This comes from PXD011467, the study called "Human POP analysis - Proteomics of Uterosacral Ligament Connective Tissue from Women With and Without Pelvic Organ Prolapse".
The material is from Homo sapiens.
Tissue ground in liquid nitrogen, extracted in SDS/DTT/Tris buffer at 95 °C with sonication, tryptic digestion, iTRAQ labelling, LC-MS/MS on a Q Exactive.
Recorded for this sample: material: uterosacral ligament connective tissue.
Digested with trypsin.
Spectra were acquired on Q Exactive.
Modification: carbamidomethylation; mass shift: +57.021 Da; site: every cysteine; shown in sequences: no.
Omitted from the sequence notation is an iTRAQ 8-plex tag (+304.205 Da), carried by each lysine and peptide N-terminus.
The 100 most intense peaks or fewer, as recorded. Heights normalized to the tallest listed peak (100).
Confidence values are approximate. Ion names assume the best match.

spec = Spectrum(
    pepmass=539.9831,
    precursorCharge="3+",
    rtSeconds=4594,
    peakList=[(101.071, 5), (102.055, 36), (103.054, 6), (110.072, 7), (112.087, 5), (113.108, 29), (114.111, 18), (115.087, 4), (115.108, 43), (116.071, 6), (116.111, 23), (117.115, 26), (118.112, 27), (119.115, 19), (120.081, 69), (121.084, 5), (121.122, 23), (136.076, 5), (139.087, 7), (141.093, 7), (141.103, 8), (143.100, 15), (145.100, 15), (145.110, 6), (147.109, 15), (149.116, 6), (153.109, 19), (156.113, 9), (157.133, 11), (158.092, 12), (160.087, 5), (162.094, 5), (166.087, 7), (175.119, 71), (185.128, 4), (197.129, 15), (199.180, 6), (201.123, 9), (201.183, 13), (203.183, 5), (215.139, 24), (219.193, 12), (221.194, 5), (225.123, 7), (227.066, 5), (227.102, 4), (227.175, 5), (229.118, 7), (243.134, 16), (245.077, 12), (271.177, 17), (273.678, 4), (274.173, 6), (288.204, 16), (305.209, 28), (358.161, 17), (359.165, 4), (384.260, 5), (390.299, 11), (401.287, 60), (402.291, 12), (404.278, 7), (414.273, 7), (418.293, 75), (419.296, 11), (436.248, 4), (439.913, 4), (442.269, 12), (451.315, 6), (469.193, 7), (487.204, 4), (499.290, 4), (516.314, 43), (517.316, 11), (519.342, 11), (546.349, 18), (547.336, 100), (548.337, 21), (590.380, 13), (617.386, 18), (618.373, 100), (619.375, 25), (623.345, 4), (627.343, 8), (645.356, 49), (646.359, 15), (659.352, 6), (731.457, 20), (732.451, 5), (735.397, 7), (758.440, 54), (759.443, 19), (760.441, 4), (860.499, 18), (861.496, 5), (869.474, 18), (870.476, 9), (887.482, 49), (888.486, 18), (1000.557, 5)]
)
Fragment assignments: 547.336 b2, 618.373 b3, 418.293 b1, 175.119 y1, 401.287 y3, 758.440 y6, 887.482 y7, 645.356 y5, 516.314 y4, 115.108 reporter, 102.055 E immonium, 113.108 reporter, 118.112 reporter, 117.115 reporter, 619.375 b3+i, 215.139 internal IE-CO, 121.122 reporter, 116.111 reporter, 548.337 b2+i, 731.457 b4, 759.443 y6+i, 119.115 reporter, 114.111 reporter, 869.474 y7-H2O, 888.486 y7+i, 860.499 b5, 358.161 internal LED, 271.177 y2-NH3, 243.134 internal IE, 288.204 y2, 646.359 y5+i, 590.380 a3, 158.092 y1-NH3, 245.077 internal ED, 402.291 y3+i, 390.299 a1, 157.133 internal AI-CO, 519.342 a2, 419.296 b1+i, 517.316 y4+i, 870.476 y7-H2O+i, 201.123 internal DL-CO, 627.343 y5-H2O, 225.123 internal IE-H2O, 229.118 internal DL, 199.180 internal LL-CO, 1000.557 y8, 861.496 b5+i, 384.260 y3-NH3, 112.087 R-NH3 immonium, 227.175 internal LL, 227.066 internal ED-H2O, 487.204 internal ELED, 499.290 y4-NH3, 760.441 y6+2i, 185.128 internal AI, 359.165 internal LED+i
Ranked matches:
* IQ[Deamidated]AIELEDLLR - 0.99
Chemical formula: C65[13C]7H124N17[15N]O23
Theoretical neutral mass: 1616.9292 Da
Precursor error: -1.1 ppm
Share of listed intensity explained: 75%
Cleavages seen: 10 of 10
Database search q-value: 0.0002
Protein match: Biglycan (BGN, P21810)
Species: Homo sapiens